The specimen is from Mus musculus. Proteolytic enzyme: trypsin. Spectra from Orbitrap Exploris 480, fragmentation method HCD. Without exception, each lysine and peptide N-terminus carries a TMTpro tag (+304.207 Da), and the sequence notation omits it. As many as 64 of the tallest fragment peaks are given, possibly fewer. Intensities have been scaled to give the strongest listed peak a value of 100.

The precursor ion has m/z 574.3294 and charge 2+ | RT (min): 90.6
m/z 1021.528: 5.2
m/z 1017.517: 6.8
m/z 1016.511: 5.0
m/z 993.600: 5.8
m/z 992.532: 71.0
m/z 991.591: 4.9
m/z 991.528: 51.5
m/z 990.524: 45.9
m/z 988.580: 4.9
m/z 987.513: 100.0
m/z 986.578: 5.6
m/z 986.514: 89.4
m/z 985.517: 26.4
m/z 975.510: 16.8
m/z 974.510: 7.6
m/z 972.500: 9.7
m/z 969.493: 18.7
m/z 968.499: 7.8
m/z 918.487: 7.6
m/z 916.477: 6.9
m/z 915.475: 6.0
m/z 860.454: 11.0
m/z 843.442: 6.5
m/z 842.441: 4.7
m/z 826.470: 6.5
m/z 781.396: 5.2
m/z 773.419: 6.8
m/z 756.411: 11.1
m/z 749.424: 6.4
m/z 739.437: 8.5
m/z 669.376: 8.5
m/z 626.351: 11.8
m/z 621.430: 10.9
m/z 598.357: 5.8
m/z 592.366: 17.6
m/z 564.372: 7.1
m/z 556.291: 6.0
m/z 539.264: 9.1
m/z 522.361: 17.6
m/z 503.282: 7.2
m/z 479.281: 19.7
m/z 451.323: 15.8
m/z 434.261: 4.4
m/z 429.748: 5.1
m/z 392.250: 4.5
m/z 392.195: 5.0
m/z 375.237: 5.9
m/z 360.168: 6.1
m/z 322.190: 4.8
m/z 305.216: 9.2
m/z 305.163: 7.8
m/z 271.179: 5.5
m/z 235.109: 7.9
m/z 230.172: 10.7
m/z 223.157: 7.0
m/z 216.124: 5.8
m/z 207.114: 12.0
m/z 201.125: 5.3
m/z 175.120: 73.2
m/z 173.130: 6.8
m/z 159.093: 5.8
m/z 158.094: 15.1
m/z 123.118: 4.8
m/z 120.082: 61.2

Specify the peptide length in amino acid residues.
Number of residues: 7.

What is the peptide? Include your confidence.
1. SSIFSFR [95%]

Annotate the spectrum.
120.082 F immonium, 158.094 y1-NH3, 175.120 y1, 305.163 y2-NH3, 305.216 intact tag, 322.190 y2, 392.195 y3-NH3, 392.250 b1, 479.281 b2, 539.264 y4-NH3, 556.291 y4, 564.372 a3, 592.366 b3, 669.376 y5, 739.437 b4, 756.411 y6, 826.470 b5

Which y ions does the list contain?
y1, y2, y4, y5 and y6.

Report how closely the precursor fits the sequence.
Error in ppm: +7.4 (calculated m/z 574.3252).